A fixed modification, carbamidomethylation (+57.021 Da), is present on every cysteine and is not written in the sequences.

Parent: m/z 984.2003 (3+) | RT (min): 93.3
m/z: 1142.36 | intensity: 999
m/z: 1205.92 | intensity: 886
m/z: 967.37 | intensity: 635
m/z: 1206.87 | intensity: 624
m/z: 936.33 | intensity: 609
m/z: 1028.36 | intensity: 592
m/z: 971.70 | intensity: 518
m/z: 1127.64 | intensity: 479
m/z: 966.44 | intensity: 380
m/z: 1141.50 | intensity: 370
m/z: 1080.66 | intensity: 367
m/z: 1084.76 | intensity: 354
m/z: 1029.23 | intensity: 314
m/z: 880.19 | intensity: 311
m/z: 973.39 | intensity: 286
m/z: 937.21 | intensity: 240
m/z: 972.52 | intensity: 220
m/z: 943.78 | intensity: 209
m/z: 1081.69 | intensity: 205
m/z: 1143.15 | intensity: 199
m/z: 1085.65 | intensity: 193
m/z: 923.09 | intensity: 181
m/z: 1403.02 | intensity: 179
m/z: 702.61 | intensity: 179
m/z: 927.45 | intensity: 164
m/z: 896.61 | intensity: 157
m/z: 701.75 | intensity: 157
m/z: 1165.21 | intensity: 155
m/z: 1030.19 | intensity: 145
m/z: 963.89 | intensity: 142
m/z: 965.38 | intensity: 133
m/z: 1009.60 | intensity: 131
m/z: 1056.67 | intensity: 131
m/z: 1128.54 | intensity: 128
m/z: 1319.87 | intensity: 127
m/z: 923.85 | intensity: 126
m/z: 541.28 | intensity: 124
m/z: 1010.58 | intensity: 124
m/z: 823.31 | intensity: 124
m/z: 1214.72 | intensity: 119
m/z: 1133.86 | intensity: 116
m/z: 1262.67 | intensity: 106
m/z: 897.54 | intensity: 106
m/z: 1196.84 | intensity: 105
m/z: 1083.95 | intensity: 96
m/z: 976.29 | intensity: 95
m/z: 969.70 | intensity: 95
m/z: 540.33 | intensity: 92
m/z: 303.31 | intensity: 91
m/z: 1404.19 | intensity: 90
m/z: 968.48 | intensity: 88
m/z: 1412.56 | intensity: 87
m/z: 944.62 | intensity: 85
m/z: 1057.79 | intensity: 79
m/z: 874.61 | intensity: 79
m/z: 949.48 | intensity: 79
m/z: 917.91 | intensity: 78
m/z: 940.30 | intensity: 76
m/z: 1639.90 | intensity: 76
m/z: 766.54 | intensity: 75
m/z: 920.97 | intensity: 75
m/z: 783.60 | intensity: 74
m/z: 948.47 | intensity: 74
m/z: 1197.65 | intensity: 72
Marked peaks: y2 303.31, y8 943.78, y9 1056.67, y10 1127.64, y11 1214.72, y15++ 823.31, y17++ 936.33, y18++ 971.70, y19++ 1028.36, y20++ 1084.76, y21++ 1141.50, y22++ 1205.92, y23++ 1262.67, y24+++ 880.19, y25+++ 923.09, b7 783.60, b8 896.61, b9 1009.60, b10 1080.66, b18++ 948.47, b5 or b10++ 541.28, y11-H2O or y22-H2O++ 1196.84, b26++ or y13 1403.02, b8 isotope 897.54, y8 isotope 944.62, y9 isotope 1057.79, b10 isotope 1081.69, y10 isotope 1128.54
Putative peptide: AIENIKNIIAPELEGMSALNQVAIDRK
Conf.: confident, 99%
Modifications: none | Molecular formula: C128H220N36O41S | Mass error: -5.6 ppm | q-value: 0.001 | Source protein: Enolase (eno, O51312) | Position in protein: 68-94 | Organism: Borreliella burgdorferi | Order taken from the database: A1-I2, P11-E12, L13-M16, N20-D25, R26-K27

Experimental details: organism=Borreliella burgdorferi. Proteins were proteolysed with trypsin. Instrument: LTQ Orbitrap Velos; fragmentation: CID. Low-resolution MS/MS; allow 0.5 m/z on fragment masses.